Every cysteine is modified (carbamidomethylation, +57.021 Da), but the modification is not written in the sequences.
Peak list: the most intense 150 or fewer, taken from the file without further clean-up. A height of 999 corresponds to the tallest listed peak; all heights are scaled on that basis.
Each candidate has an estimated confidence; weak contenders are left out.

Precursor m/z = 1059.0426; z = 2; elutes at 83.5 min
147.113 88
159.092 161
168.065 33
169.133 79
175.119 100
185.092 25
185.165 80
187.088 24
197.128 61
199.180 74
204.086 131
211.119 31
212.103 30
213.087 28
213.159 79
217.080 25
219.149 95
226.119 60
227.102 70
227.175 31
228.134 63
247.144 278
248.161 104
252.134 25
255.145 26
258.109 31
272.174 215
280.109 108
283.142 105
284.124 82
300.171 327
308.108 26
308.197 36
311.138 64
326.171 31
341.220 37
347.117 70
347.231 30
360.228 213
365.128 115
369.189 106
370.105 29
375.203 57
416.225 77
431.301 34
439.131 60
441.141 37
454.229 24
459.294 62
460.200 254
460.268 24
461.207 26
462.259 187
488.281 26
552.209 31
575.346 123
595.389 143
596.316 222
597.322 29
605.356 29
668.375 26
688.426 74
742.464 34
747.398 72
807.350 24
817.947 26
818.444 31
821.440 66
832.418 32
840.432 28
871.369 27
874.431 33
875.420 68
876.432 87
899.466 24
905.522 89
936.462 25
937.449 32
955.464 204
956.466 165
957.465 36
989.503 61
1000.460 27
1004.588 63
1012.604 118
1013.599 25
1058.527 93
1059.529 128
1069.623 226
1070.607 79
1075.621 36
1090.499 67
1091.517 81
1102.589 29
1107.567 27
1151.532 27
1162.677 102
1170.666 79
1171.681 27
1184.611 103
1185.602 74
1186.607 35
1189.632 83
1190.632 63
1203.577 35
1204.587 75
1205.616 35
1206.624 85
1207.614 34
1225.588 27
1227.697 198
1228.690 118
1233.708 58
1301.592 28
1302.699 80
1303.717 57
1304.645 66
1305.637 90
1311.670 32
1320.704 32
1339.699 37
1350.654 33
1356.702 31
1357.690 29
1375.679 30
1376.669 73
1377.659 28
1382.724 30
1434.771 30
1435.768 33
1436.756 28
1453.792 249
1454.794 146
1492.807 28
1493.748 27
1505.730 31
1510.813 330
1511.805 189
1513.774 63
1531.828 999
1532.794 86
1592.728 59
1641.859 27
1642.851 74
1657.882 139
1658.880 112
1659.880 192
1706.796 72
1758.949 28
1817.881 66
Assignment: IWCFGPEGTGPNLLIDVTK 99%
Theoretical neutral mass: 2116.0663 Da | Mass error: +2.0 ppm | Backbone bonds with an ion: 14 of 18 | From protein: Tr-type G domain-containing protein (DPMN_107685, A0A9D4K7C8) | Position in protein: 643-661 | Precursor neutral mass: 2116.071 Da | Order not shown by the fragments: I1-W2, P6-E7, P11-L13
Assigned peaks:
- 147.113: y1 +K
- 248.161: y2 +T
- 347.231: y3 +V
- 462.259: y4 +D
- 575.346: y5 +I
- 688.426: y6 +L
- 1012.604: y9 +PNL
- 1069.623: y10 +G
- 1170.666: y11 +T
- 1227.697: y12 +G
- 1453.792: y14 +PE
- 1510.813: y15 +G
- 1657.882: y16 +F
- 300.171: b2 +IW
- 460.200: b3 +C
- 1492.807: y15-H2O
- 747.398: y15-NH3++
- 272.174: a2
- 284.124: int. GPE
- 341.220: int. NLL
- 365.128: int. CFG
- 159.092: imm(W)
- 461.207: b3 M+1
- 1013.599: y9 M+1
- 1454.794: y14 M+1
- 1511.805: y15 M+1
- 1658.880: y16 M+1
- 1659.880: y16 M+2

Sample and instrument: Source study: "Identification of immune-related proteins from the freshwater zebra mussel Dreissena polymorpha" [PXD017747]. The sample material stems from Dreissena polymorpha. Protease for the digest: trypsin. The mass spectrometer was Q Exactive HF.